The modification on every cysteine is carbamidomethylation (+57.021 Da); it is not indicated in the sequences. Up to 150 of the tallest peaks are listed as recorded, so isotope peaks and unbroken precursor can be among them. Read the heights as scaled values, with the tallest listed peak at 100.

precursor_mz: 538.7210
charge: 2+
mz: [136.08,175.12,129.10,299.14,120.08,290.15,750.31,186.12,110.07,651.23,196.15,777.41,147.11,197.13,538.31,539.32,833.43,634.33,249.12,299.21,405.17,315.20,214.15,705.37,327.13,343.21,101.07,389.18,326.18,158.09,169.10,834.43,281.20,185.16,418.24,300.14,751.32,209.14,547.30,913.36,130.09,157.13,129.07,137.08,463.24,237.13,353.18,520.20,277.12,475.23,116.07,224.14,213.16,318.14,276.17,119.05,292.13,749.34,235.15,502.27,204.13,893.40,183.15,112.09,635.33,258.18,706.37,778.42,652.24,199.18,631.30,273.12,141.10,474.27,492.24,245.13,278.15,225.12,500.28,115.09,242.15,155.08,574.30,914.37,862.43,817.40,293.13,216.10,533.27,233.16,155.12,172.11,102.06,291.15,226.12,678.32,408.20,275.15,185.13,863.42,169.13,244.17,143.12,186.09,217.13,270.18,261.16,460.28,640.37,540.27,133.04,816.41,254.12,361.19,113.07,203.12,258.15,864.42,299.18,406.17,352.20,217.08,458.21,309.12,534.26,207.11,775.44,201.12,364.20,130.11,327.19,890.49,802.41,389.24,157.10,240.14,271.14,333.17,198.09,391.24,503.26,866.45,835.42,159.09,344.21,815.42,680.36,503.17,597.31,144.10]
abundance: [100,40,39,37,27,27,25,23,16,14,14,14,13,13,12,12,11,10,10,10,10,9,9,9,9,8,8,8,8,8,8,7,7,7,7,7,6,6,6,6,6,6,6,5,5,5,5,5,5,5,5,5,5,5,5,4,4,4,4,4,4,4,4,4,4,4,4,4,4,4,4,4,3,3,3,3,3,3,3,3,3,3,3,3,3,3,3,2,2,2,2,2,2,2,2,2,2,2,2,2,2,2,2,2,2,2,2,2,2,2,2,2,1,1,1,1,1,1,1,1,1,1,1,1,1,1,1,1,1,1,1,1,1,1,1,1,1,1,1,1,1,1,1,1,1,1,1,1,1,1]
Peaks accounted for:
112.09 imm. R-NH3
136.08 imm. Y
137.08 imm. Y iso1
158.09 y1-NH3
175.12 y1
273.12 y2-NH3
290.15 y2
291.15 y2 iso1
299.14 a2
300.14 a2 iso1
309.12 b2-H2O
327.13 b2
405.17 y3
503.17 y4-NH3
520.20 y4
750.31 y6
751.32 y6 iso1
Proposed peptide: YYVMDDDR [99%]
Chemical formula: C46H65N11O17S
Calculated monoisotopic mass: 1075.4281 Da
Mass error: -0.6 ppm
Share of listed intensity explained: 32%
Backbone bonds with an ion: 5 of 7
Source protein: Glutamate synthase [NADH] (en(am)-2, V5IN94)
Position in protein: 422-429
Protein's organism: Neurospora crassa
Measured neutral mass: 1075.427 Da
Order not fixed by the main ion series: V3-M4

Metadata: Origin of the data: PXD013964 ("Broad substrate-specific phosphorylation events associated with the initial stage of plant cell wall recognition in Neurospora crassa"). In terms of species, the sample is from Neurospora crassa. Protease used: trypsin. These spectra were measured on Q Exactive.